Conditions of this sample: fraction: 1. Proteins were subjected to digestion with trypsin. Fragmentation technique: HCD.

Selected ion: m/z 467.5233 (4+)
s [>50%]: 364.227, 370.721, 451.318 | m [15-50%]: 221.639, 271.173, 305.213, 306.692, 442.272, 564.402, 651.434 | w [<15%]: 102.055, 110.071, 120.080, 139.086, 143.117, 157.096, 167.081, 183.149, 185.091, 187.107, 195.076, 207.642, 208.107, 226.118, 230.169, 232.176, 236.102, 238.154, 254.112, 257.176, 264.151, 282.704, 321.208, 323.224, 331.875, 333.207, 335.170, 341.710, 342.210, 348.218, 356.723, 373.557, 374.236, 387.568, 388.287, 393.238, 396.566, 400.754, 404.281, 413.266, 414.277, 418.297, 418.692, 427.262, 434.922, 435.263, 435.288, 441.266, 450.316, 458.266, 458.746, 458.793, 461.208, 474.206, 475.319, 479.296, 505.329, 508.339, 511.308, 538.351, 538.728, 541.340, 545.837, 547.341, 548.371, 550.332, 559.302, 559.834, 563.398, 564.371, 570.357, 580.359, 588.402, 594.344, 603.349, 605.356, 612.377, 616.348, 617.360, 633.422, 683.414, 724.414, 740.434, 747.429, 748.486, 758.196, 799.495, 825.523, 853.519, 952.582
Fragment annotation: 451.318 = y1, 564.402 = y2, 282.704 = y2^2, 651.434 = y3, 748.486 = y4, 442.272 = b1, 221.639 = b1^2, 541.340 = b2, 271.173 = b2^2, 612.377 = b3, 306.692 = b3^2, 683.414 = b4, 342.210 = b4^2, 740.434 = b5, 370.721 = b5^2, 853.519 = b6, 427.262 = b6^2, 952.582 = b7, 633.422 = y3-H2O, 458.793 = y6-H3PO4^2, 333.207 = b4-H2O^2, 511.308 = b8-H3PO4^2, 559.834 = b9-H3PO4^2, 603.349 = b10-H3PO4^2, 414.277 = a1, 825.523 = a6, 157.096 = int PS-CO, 167.081 = int PS-H2O, 185.091 = int PS, 110.071 = immonium H, 305.213 = whole tag
Suggested sequence: (tmtpro)-HVAAGLVS(ph)PSLK(tmtpro)
Match confidence: confident, 99%
Theoretical neutral mass: 1866.0625 Da; Error: +0.8 ppm; Share of listed intensity explained: 58%; Bond coverage: 11 of 11; Precursor neutral mass: 1866.064 Da; Residues whose order the peaks leave open: none